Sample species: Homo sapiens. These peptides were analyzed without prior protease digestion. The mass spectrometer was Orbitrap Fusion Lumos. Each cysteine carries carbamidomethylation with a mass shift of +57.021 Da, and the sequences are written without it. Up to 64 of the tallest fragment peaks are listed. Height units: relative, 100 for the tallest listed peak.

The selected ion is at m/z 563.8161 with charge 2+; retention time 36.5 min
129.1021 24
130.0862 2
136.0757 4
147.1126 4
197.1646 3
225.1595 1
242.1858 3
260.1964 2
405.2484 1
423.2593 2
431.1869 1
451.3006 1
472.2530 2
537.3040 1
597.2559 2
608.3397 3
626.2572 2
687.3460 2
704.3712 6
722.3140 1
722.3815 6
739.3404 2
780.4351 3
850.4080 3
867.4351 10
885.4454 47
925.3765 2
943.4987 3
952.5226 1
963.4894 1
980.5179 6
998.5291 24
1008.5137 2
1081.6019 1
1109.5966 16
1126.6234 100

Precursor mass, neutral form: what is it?
1125.618 Da = 2 × (m/z − 1.00728).

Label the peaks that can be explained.
147.11,y1 +K
260.20,y2 +L
423.26,y3 +Y
537.30,y4 +N
608.34,y5 +A
722.38,y6 +N
885.45,y7 +Y
998.53,y8 +I
242.19,b2 +KI
405.25,b3 +Y
704.37,b6 +NAN
867.44,b7 +Y
980.52,b8 +L
129.10,y1-H2O
130.09,y1-NH3
225.16,b2-NH3
687.35,b6-NH3
850.41,b7-NH3
963.49,b8-NH3
952.52,a8
1126.62,prec
136.08,imm. Y

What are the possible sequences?
KIYNANYLK, 99%